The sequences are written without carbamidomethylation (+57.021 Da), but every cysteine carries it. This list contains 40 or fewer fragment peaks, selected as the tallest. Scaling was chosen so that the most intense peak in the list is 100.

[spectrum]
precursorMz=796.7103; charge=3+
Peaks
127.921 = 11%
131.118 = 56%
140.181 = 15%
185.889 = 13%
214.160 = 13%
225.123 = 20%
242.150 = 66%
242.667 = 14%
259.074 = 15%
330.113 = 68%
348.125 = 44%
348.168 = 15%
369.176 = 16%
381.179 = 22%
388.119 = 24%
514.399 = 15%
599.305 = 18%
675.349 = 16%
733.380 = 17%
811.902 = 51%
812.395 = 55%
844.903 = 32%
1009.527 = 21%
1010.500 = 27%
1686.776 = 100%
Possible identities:
1. LQEM(+15.99)ALPAAEGHDVTNASGVSM(+15.99)K (0.60)
Measured neutral mass: 2387.109 Da
Fragment annotation: 381.18 (y3); 348.17 (y7^2+); 1686.78 (y17); 242.15 (b2); 225.12 (b2-NH3); 330.11 (int EM(+15.99)A-H2O); 348.13 (int EM(+15.99)A); 369.18 (int PAAE)

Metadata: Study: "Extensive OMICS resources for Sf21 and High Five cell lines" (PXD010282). The study's record names Spodoptera frugiperda and Trichoplusia ni. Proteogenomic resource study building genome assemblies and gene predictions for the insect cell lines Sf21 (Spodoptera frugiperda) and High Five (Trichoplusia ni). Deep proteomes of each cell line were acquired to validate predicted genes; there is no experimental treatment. Sample conditions: strain: High Five; material: cells; extract: tryptic peptides, high pH reversed-phase prefractionated; method: MaxQuant Andromeda peak list, HCD FTMS. Digestion enzyme: trypsin. Peaks come from MaxQuant's processed lists, in which most multiply charged fragments are given as 1+.